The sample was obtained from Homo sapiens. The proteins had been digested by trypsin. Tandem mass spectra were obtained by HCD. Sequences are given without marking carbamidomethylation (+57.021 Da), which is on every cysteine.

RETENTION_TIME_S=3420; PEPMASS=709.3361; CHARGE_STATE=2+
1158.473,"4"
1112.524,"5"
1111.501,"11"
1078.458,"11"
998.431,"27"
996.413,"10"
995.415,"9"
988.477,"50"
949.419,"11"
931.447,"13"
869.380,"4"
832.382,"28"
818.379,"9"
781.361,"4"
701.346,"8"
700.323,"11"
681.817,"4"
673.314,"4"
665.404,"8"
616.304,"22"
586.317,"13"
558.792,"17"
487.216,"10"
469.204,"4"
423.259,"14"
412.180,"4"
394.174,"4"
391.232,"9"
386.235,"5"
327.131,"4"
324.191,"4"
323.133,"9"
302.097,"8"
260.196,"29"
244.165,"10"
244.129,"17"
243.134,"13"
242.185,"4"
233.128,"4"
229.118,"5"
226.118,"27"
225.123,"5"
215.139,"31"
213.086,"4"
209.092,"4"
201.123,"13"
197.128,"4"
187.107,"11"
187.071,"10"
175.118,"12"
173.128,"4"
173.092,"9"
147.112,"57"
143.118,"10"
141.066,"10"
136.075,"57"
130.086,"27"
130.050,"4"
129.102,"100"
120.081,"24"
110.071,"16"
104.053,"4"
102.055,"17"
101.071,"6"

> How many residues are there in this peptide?
A total of 12 residues.

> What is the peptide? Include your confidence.
ADDKGVMDYYLK
Certainty: confident

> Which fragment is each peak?
immonium M (104.053), y1-H2O (129.102), y1-NH3 (130.086), immonium Y (136.075), y1 (147.112), b2 (187.071), y2-H2O (242.185), internal-DK (244.129), y2 (260.196), b3 (302.097), internal-YY (327.131), b4-H2O (412.180), y3 (423.259), b5-H2O (469.204), b5 (487.216), y9(2+) (558.792), y4 (586.317), y10(2+) (616.304), prec-H2O(2+) (700.323), y5 (701.346), y6 (832.382), y7 (931.447), y8 (988.477), b9 (995.415), b9 13C (996.413), b10 (1158.473)

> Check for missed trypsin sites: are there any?
Count: 1. Location: after K4.

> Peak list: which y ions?
y1, y2, y3, y4, y5, y6, y7, y8, y9 and y10.